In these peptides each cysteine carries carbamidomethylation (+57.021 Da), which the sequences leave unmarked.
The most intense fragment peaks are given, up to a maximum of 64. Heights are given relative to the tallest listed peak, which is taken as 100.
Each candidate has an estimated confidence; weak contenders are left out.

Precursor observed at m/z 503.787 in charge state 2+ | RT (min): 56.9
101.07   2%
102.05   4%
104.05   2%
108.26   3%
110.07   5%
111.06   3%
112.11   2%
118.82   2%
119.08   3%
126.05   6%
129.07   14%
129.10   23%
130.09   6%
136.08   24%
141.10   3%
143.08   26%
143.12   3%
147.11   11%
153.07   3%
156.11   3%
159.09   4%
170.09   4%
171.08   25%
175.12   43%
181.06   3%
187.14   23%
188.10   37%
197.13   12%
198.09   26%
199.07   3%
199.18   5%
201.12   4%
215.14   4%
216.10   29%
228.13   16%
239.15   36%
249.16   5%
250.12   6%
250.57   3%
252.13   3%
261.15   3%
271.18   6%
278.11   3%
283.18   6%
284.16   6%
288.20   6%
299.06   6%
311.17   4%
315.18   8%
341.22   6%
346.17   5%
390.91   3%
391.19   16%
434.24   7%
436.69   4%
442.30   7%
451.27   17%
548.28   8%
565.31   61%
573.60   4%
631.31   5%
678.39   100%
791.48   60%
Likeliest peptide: NTLLNYLR (99%)
PTMs: none; Molecular formula: C45H75N13O13; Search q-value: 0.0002; Protein: Flagellar hook-associated protein 3 (HMPREF9195_00147, A0AA87TG09)
Identified fragments:
mz,ion
175.12,y1
288.20,y2
451.27,y3
565.31,y4
678.39,y5
791.48,y6
216.10,b2
271.18,y2-NH3
434.24,y3-NH3
548.28,y4-NH3
198.09,b2-H2O
199.07,b2-NH3
311.17,b3-H2O
188.10,a2
187.14,internal-TL-CO
197.13,internal-TL-H2O
215.14,internal-TL
228.13,internal-LN
250.12,internal-NY-CO
278.11,internal-NY
341.22,internal-LLN
391.19,internal-LNY
136.08,imm(Y)

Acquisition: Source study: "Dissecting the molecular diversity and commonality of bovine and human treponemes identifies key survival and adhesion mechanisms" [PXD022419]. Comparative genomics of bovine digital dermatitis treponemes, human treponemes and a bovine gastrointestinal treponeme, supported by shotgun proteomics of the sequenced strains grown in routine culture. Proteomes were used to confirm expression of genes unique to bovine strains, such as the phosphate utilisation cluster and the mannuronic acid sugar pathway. The sample: material: cell pellet. Digestion: trypsin. The data come from Q Exactive.